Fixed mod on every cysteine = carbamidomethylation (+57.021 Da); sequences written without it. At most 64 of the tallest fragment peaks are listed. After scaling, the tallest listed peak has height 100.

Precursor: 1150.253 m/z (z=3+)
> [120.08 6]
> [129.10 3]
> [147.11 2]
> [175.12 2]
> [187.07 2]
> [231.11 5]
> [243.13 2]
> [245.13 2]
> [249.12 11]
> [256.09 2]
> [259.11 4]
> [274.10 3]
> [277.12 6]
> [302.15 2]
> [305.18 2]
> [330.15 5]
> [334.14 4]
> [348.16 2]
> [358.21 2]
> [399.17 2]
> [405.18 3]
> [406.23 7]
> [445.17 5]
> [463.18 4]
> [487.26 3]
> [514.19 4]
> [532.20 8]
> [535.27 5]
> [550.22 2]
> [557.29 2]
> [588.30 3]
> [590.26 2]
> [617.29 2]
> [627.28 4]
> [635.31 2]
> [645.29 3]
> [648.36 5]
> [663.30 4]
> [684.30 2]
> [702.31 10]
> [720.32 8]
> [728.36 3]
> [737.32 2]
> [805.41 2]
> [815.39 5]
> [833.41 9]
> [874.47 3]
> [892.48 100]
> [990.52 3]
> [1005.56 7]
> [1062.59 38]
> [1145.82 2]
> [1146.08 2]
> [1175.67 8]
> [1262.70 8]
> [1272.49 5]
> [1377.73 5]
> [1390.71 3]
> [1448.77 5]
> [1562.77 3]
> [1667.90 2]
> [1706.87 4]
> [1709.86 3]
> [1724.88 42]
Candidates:
1. CDLTTKKVVDYTTAKEFADSLGIPFLETSAK (confidence 90%)
Mods: only the fixed ones
Chemical formula: C154H246N36O51S
Calculated mass: 3447.7483 Da
Observed mass: 3447.737 Da
Ions assigned: y1 +K 147.11; y3 +SA 305.18; y4 +T 406.23; y5 +E 535.27; y6 +L 648.36; y8 +PF 892.48; y9 +I 1005.56; y10 +G 1062.59; y11 +L 1175.67; y12 +S 1262.70; y13 +D 1377.73; y14 +A 1448.77; b15 1724.88; y1-H2O 129.10; y8-H2O 874.47; b6-NH3 702.31; internal AD 187.07; internal LE 243.13; internal PF 245.13; internal EF-CO 249.12; internal ADS-H2O 256.09; internal EF-H2O 259.11; internal ADS 274.10; internal EF 277.12; internal EFA-H2O 330.15; internal FAD 334.14; internal EFA 348.16; internal IPF 358.21; internal EFAD 463.18; internal PFLE 487.26; internal PFLET 588.30; F immonium 120.08

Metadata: Sample organism: Homo sapiens. Recorded for this sample: material: bladder tissue; method: LC-MS/MS, Q Exactive HF. Protein digestion was performed with trypsin. Ion dissociation was performed by HCD.